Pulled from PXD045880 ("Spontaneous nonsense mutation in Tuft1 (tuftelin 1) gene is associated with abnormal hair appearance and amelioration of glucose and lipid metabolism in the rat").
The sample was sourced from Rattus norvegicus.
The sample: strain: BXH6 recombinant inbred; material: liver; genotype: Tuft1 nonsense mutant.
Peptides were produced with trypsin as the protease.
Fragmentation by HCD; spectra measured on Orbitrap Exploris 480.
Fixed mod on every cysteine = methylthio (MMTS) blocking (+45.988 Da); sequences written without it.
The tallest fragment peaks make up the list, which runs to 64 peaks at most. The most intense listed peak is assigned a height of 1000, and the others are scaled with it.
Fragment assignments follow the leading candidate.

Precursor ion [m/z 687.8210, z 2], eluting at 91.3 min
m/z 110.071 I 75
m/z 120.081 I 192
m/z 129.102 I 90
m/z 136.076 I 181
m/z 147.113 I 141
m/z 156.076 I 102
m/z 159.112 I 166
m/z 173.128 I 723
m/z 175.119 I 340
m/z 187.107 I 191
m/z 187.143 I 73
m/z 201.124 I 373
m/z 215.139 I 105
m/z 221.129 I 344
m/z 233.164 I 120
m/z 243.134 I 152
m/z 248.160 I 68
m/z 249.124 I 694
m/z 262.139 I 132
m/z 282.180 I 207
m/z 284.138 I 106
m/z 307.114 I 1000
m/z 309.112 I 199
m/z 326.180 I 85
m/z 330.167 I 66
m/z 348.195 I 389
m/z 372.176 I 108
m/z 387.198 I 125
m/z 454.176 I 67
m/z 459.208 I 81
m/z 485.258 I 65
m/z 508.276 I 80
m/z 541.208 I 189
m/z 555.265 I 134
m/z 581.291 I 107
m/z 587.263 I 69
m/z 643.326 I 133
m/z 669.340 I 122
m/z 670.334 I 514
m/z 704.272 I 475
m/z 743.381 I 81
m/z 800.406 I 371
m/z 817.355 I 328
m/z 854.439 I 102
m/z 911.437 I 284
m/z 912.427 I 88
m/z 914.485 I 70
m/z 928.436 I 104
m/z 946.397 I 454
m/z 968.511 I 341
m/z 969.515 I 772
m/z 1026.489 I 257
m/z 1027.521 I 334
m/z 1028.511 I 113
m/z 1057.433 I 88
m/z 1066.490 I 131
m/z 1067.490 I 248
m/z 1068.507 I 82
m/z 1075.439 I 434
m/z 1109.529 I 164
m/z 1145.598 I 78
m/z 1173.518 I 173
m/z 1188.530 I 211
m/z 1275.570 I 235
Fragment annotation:
y1 +K: 147.113
y2 +T: 248.160
y4 +GC: 454.176
y5 +S: 541.208
y6 +Y: 704.272
y7 +I: 817.355
y8 +E: 946.397
y9 +E: 1075.439
y10 +L: 1188.530
y11 +S: 1275.570
b2 +VS: 187.107
y1-H2O: 129.102
y9-H2O: 1057.433
b3-H2O: 282.180
a2: 159.112
internal-SLE: 330.167
internal-LEE: 372.176
internal-SLEE: 459.208
internal-LEEI: 485.258
Imm-Y: 136.076
Call: VSLEEIYSGCTK [near certain]
Chemical formula: C58H95N13O21S2
Calculated mass: 1373.6207 Da
Explained intensity: 27%
Bond coverage: 10 of 11
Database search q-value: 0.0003
Residues the ladder does not order: G9-C10